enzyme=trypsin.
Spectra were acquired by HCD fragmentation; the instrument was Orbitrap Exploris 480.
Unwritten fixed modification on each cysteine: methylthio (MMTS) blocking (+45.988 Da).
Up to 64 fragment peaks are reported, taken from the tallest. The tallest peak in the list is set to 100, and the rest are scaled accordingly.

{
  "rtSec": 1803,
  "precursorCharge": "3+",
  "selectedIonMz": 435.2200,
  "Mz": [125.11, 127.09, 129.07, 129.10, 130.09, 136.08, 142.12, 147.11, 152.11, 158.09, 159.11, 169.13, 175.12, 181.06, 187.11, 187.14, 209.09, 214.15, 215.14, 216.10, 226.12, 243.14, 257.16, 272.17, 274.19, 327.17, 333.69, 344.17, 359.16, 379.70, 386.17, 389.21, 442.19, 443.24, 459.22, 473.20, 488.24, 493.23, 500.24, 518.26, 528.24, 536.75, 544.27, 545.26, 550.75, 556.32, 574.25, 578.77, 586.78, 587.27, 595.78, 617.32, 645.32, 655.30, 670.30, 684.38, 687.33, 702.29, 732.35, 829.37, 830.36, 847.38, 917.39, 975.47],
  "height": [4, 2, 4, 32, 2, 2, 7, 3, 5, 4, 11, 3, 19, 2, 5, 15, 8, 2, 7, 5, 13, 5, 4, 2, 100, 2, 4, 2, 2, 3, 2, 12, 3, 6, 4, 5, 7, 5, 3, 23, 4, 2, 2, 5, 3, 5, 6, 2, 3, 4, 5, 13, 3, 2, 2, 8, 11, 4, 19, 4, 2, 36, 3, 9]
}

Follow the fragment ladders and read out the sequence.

For precursor m/z 435.2200 and charge 3+: neutral mass 1302.638 Da.

y ladder, starting at 19.018 for water plus a proton, read from the C-terminus:
y1 175.12: +156.10 = R
y2 274.19: +99.07 = V
y3 389.21: +115.02 = D
y4 518.26: +129.05 = E
y5 617.32: +99.06 = V
y6 732.35: +115.03 = D
y7 847.38: +115.03 = D
y8 975.47: +128.09 = K
Gap from the last y ion to MH+: 328.18 = a gap, not read here

The b series goes from the N-terminus, and its starting value is a proton (1.007):
b2 215.14: +214.13 = a gap, perhaps L/I + T
b? 687.33: +472.19 = a gap, not read here

The complement of y 975.47 lies 114.04 from b 215.14: N

Partial sequence: <214.13>NKDDVEDVR.

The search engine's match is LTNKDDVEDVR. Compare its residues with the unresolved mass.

214.13: LT, 214.132 by calculation
Whole peptide: calculated 1302.642 Da, measured 1302.638.

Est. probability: 99%
Fragment ions: {"158.09": "y1-NH3", "175.12": "y1", "187.14": "a2", "215.14": "b2", "216.10": "internal-TN", "243.14": "internal-NK", "257.16": "y2-NH3", "274.19": "y2", "344.17": "b6(2+)", "359.16": "internal-KDD", "389.21": "y3", "459.22": "internal-TNKD", "473.20": "internal-NKDD", "488.24": "y8(2+)", "500.24": "y4-H2O", "518.26": "y4", "536.75": "y9-NH3(2+)", "545.26": "y9(2+)", "586.78": "y10-H2O(2+)", "587.27": "y10-NH3(2+)", "595.78": "y10(2+)", "617.32": "y5", "670.30": "b6-NH3", "687.33": "b6", "732.35": "y6", "829.37": "y7-H2O", "830.36": "y7-NH3", "847.38": "y7", "975.47": "y8"}